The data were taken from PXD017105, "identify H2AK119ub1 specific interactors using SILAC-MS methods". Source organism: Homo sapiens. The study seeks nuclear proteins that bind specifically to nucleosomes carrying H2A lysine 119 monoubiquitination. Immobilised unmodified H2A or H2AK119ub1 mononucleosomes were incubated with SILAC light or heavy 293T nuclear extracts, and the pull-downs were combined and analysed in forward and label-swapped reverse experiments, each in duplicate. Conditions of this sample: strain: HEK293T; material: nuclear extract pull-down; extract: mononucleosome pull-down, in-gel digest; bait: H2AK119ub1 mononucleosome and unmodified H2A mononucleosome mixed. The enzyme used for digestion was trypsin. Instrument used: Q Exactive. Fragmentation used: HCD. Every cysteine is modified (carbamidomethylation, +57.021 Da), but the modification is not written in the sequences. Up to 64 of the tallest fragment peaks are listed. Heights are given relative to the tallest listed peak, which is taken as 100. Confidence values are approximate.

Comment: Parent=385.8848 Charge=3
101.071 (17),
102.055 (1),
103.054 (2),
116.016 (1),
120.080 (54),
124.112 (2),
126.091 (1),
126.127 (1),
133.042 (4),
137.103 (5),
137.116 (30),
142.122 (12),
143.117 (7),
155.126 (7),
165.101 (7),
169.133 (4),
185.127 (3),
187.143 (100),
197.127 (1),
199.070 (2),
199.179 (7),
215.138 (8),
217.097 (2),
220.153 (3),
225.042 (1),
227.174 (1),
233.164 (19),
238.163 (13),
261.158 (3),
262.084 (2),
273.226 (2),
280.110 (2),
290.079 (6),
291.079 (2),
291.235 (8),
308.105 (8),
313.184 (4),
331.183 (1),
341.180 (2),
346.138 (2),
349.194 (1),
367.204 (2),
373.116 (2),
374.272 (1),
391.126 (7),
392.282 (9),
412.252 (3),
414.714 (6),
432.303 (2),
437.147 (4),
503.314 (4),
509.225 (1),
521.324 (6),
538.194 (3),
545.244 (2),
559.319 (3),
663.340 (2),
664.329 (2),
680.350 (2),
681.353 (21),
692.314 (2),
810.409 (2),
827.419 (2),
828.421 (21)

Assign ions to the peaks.
155.126,y1
291.235,y2
392.282,y3
521.324,y4
681.353,y5
341.180,y5 2+
828.421,y6
414.714,y6 2+
215.138,b2
137.116,y1-H2O
273.226,y2-H2O
374.272,y3-H2O
503.314,y4-H2O
663.340,y5-H2O
664.329,y5-NH3
810.409,y6-H2O
197.127,b2-H2O
187.143,a2
199.179,internal II-CO
220.153,internal TK(+8)-H2O
227.174,internal II
233.164,internal IF-CO
238.163,internal TK(+8)
261.158,internal IF
262.084,internal CE-CO
280.110,internal FC-CO
290.079,internal CE
308.105,internal FC
349.194,internal ETK(+8)-H2O
367.204,internal ETK(+8)
373.116,internal CET-H2O
391.126,internal CET
437.147,internal FCE
538.194,internal FCET
102.055,imm E
120.080,imm F
133.042,imm C(cam)

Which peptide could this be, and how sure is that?
TIIFCETK(+8)K(+8)
Chance of being right: 99%

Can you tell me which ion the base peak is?
The peak at m/z 187.143 is a2: the first 2 residues (TI), charge 1+, minus CO.

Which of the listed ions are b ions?
b2.

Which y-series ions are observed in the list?
y1, y2, y3, y4, y5 and y6.